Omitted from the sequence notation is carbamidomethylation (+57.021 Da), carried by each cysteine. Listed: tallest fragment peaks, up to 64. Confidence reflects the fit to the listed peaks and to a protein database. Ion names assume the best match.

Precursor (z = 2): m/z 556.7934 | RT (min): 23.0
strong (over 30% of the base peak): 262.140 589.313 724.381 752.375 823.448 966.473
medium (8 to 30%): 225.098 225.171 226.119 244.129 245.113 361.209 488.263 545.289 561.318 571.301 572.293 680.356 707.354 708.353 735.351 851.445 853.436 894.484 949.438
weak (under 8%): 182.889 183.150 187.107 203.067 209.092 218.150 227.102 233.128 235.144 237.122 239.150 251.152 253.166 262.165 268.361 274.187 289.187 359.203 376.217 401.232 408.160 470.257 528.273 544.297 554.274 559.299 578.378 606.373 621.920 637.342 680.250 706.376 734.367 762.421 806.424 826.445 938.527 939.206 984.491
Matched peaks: {"y2-H2O": 244.129, "y2-NH3": 245.113, "b2-NH3": 253.166, "y2": 262.140, "y3": 361.209, "b3": 401.232, "b4-H2O": 470.257, "b4": 488.263, "a5": 561.318, "b5-H2O": 571.301, "b5": 589.313, "a6": 724.381, "b6-H2O": 734.367, "b6-NH3": 735.351, "b6": 752.375, "a7": 823.448, "b7": 851.445, "b8-NH3": 949.438, "b8": 966.473}
Candidate: RIMSTYVDK
Match confidence: 0.99
Mods: none
Monoisotopic mass: 1111.5696 Da
Intensity explained: 71%
Backbone bonds with an ion: 6 of 8
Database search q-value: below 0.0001
Organism: Leishmania mexicana
Neutral mass: 1111.572 Da
Residues whose order the peaks leave open: R1-M3

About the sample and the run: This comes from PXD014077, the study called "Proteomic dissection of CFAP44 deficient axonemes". The sample was sourced from Leishmania mexicana MHOM/GT/2001/U1103. Sample details: strain: MHOM/GT/2001/U1103 Cas9 T7; material: flagellar skeletons (axonemes) of promastigotes; genotype: parental (Cas9 T7); extract: detergent- and salt-insoluble flagellar skeleton fraction. Protease: trypsin. The measurements used Q Exactive as the mass spectrometer and HCD for fragmentation.